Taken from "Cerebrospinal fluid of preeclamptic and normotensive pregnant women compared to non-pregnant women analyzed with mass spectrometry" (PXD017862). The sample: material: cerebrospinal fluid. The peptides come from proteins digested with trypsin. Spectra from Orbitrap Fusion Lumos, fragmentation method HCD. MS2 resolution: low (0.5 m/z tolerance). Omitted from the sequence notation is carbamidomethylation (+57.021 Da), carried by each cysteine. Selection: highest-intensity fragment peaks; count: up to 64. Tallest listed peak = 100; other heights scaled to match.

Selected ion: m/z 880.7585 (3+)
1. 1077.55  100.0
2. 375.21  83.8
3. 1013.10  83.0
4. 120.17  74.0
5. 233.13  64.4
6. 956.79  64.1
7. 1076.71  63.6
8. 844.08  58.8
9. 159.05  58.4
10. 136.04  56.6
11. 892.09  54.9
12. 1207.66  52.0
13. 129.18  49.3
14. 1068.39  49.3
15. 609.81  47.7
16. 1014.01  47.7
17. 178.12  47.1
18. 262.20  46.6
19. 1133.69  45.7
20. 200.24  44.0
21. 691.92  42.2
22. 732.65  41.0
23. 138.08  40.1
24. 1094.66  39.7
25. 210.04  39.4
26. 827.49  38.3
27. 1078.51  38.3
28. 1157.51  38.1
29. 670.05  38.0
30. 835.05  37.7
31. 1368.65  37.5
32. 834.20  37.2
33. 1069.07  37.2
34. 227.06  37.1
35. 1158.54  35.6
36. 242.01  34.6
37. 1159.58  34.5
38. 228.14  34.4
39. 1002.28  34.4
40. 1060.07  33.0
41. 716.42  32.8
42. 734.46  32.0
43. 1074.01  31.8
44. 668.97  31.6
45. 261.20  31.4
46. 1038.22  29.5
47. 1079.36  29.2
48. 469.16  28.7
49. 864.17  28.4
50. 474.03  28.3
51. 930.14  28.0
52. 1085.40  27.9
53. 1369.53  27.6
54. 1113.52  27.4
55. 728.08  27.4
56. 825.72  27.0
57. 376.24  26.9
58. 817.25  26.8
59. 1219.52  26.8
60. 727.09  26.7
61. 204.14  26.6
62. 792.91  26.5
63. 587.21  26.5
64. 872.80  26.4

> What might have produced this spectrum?
1. IFNIQLEDEGIYECEAENIRGK (prob. 99%)

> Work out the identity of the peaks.
375.21 b3 | 1013.10 y17^2+ | 120.17 immonium F | 233.13 a2 | 956.79 y16^2+ | 1076.71 y9 | 136.04 immonium Y | 892.09 y15^2+ | 129.18 y1-H2O | 1133.69 y19^2+ | 1368.65 y11 | 834.20 y14^2+ | 716.42 y6 | 261.20 b2 | 1085.40 b9-NH3 | 1369.53 y11 isotope | 825.72 y14-H2O^2+ or y14-NH3^2+ | 376.24 b3 isotope | 1219.52 b20^2+ | 204.14 y2 | 587.21 y5

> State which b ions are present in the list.
b2, b3 and b20.

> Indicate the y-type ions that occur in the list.
y2, y5, y6, y9, y11, y14, y15, y16, y17 and y19.